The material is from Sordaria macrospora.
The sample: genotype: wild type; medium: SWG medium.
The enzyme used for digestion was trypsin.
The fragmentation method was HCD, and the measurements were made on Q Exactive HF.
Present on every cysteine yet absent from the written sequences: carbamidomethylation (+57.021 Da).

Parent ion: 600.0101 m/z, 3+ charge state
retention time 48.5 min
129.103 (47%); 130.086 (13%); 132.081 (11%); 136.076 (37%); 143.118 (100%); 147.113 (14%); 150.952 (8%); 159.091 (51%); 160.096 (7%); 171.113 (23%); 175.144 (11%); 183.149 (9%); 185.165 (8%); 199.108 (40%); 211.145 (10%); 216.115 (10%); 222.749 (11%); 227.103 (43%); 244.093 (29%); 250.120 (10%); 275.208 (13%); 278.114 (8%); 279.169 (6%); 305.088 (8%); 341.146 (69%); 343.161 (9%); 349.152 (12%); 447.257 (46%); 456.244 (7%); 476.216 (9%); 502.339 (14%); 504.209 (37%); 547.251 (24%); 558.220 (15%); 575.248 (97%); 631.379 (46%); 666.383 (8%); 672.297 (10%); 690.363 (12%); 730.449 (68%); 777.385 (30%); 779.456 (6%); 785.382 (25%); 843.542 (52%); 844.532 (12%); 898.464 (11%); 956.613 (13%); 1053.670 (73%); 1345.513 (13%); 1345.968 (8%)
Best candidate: GLPENYAPLLVENIKK - firm, 99%
PTMs: none; Formula: C83H136N20O24; Calculated mass: 1797.0036 Da; Error: +2.7 ppm; Cleavages seen: 9 of 15; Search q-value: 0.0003; From protein: Probable electron transfer flavoprotein subunit alpha (SMACR_01843, A0A8S9A3W1); Protein positions: 102-117; Neutral mass: 1797.008 Da
Annotated peaks: 129.103 y1-18, 130.086 y1-17, 136.076 imm. Y, 143.118 a2, 147.113 y1, 171.113 b2, 275.208 y2, 341.146 internal PEN, 343.161 internal VEN, 349.152 internal NYA, 456.244 internal LVEN, 502.339 y4, 504.209 internal PENY, 575.248 internal PENYA, 631.379 y5, 666.383 internal PLLVEN, 672.297 internal PENYAP, 730.449 y6, 843.542 y7, 956.613 y8, 1053.670 y9